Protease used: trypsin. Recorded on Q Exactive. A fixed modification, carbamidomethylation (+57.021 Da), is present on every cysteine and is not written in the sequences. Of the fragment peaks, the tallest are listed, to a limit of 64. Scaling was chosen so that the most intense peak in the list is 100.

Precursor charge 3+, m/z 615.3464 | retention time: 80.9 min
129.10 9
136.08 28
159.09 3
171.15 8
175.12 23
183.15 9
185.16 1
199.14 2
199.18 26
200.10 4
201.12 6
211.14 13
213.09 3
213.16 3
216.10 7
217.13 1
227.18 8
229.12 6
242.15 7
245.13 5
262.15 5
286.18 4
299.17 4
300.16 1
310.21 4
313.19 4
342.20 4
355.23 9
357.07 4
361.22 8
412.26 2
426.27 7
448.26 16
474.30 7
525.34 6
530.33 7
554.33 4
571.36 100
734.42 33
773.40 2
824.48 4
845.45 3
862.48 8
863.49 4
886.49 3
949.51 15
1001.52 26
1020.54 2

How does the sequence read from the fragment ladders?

The precursor sits at m/z 615.3464 with charge 3+, so the neutral mass is 1843.017 Da.

Reading from the C-terminal end, the y series starts at water plus a proton (19.018):
y1 175.12: +156.10 = R
y2 262.15: +87.03 = S
y3 361.22: +99.07 = V
y4 474.30: +113.08 = L/I
y5 571.36: +97.06 = P
y6 734.42: +163.06 = Y
y7 862.48: +128.06 = Q
y8 949.51: +87.03 = S
y9 1020.54: +71.03 = A
Gap from the last y ion to MH+: 823.48 = a gap (residues unknown)

The b-ion series, read from the N-terminus, with a start of 1.007 (one proton):
b2 227.18: +226.17 = maybe L/I + L/I
b3 355.23: +128.05 = Q
b4 426.27: +71.04 = A
b5 525.34: +99.07 = V
b ion 824.48: +299.14 = a gap (residues unknown)

From these steps alone: [gap 226.17]QAV[gap 299.14]ASQYPLVSR. I and L are not distinguished.

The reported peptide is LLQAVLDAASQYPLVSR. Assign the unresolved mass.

226.17 Da is LL, whose residues add up to 226.168.
299.14 Da is LDA, whose residues add up to 299.148.
The peptide's calculated mass is 1843.020 Da.

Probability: 0.99
Annotated peaks: imm. Y (136.08) | y1 (175.12) | int(PL-CO) (183.15) | int(VL-CO) (185.16) | a2 (199.18) | int(QA) (200.10) | int(LD-CO) (201.12) | int(PL) (211.14) | int(VL) (213.16) | int(SQ) (216.10) | b2 (227.18) | int(LD) (229.12) | int(LQ) (242.15) | y2-NH3 (245.13) | y2 (262.15) | y5 2+ (286.18) | int(QAV) (299.17) | int(LDA) (300.16) | int(PLV) (310.21) | int(LQA) (313.19) | b3 (355.23) | y3 (361.22) | int(LQAV) (412.26) | b4 (426.27) | y4 (474.30) | b5 (525.34) | y5-NH3 (554.33) | y5 (571.36) | y6 (734.42) | b8 (824.48) | y7-NH3 (845.45) | y7 (862.48) | y8 (949.51) | y9 (1020.54)